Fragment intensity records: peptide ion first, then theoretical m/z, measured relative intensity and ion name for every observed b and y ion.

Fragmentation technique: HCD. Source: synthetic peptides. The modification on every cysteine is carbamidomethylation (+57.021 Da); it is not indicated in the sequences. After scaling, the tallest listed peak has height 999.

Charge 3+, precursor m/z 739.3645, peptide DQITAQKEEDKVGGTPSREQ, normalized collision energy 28
147.076	57	y1
244.093	999	b2
308.656	29	y5^2
357.177	200	b3
458.225	114	b4
529.783	86	y10^2
587.297	86	y11^2
616.305	371	y5
643.815	57	b11^2
651.818	29	y12^2
693.349	257	b12^2
716.339	86	y13^2
717.353	57	y6
721.860	86	b13^2
774.374	171	y7
780.387	114	y14^2
800.894	29	b15^2
831.396	856	y8
844.416	86	y15^2
879.935	228	y16^2
914.458	57	b8
930.464	999	y9
987.000	257	y18^2
1043.500	86	b9
1058.559	29	y10
1158.527	86	b10

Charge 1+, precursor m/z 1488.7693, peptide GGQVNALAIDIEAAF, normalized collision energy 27
527.257	260	b6
640.341	589	b7
711.378	999	b8
824.462	719	b9
939.489	430	b10
1052.573	420	b11
1181.616	230	b12
1252.653	270	b13

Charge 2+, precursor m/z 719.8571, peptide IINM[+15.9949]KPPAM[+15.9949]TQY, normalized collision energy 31
182.081	90	y1
227.175	529	b2
310.140	140	y2
341.218	320	b3
411.187	120	y3
488.254	150	b4
514.767	90	b9^2
616.349	160	b5
726.313	90	y6
823.365	999	y7
881.491	120	b8
951.460	240	y8
1028.527	110	b9
1129.574	90	b10
1212.539	370	y10

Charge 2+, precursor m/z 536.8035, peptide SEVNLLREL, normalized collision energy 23
132.102	50	y1
217.082	999	b2
261.145	60	y2
316.150	280	b3
379.232	20	y6^2
406.735	50	b7^2
417.246	370	y3
428.766	310	y7^2
430.193	130	b4
471.256	140	b8^2
493.287	20	y8^2
530.330	729	y4
543.277	210	b5
643.414	340	y5
656.361	60	b6
757.457	959	y6
812.462	180	b7
856.525	759	y7
941.505	110	b8

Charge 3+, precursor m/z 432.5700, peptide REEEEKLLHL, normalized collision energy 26
132.102	170	y1
248.168	20	y4^2
269.161	250	y2
286.151	60	b2
312.216	80	y5^2
376.737	190	y6^2
382.245	140	y3
401.190	20	b6^2
415.194	200	b3
441.258	30	y7^2
457.733	240	b7^2
495.329	260	y4
505.779	30	y8^2
514.275	430	b8^2
544.236	549	b4
582.804	999	b9^2
623.424	100	y5
673.279	290	b5
752.466	20	y6
801.374	80	b6
914.458	20	b7
1027.542	20	b8

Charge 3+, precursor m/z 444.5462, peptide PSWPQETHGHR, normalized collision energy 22
175.119	60	y1
185.092	140	b2
253.633	40	y4^2
304.157	100	y5^2
369.199	60	y3
371.171	70	b3
432.707	30	y7^2
481.234	999	y8^2
482.220	40	b8^2
506.258	60	y4
574.273	539	y9^2
579.260	60	b10^2
596.283	10	b5
607.306	30	y5
617.789	509	y10^2
725.325	30	b6
736.349	40	y6
961.460	60	y8

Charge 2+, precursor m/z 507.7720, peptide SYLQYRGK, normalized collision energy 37
147.113	20	y1
204.134	40	y2
251.103	539	b2
326.182	40	y5^2
360.235	90	y3
364.187	50	b3
382.724	160	y6^2
464.256	40	y7^2
523.299	490	y4
651.357	919	y5
764.441	999	y6
927.505	20	y7

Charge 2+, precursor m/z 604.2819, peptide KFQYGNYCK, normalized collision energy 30
147.113	254	y1
276.171	224	b2
307.143	462	y2
404.229	164	b3
451.214	30	b7^2
470.207	209	y3
540.234	30	y8^2
567.293	75	b4
584.250	75	y4
641.271	447	y5
738.357	164	b6
804.334	820	y6
901.420	224	b7
932.393	641	y7
1061.451	134	b8
1079.462	999	y8

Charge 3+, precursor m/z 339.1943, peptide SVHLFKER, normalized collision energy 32
175.119	460	y1
304.162	440	y2
324.167	260	b3
415.238	549	y6^2
432.257	390	y3
579.325	999	y4
692.409	829	y5